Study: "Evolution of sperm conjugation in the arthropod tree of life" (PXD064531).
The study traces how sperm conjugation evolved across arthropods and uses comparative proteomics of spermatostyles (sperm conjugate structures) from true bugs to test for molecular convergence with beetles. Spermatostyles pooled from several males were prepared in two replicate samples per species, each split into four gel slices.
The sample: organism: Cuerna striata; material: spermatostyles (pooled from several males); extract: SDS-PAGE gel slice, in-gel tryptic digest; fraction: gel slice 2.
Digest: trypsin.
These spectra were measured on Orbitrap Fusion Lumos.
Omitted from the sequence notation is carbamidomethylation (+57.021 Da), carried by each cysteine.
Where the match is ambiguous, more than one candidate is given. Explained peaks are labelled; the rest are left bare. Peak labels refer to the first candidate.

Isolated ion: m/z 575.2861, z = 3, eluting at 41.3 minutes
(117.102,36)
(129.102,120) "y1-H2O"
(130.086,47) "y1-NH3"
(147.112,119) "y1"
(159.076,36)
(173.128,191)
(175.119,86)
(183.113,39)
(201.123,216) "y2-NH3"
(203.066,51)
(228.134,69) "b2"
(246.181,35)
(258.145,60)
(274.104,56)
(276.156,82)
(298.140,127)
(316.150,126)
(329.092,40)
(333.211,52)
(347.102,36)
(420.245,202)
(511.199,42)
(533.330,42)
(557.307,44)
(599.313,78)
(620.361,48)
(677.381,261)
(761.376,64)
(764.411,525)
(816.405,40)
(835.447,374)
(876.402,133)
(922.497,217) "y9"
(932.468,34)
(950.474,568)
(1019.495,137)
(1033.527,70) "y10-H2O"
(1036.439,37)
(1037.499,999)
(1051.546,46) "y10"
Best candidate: VQEGCVEPATHNALAK
Est. probability: 0.90
Mass error: +0.3 ppm; Explained intensity: 16%; Cleavages seen: 4 of 15; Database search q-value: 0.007; Protein match: Clathrin heavy chain (g.39395, A0A1B6FIJ1); Residues: 876-891; Precursor neutral mass: 1722.836 Da; Order not shown by the fragments: V1-Q2, E3-V6, P8-A15
Probably co-isolated: ISDASGSISSVK/2 at m/z 575.80, with y2 246.181, b3 316.150, y3 333.211, y4 420.245, y5 533.330, y6 620.361, y7 677.381, y8 764.411, y9 835.447, y10 950.474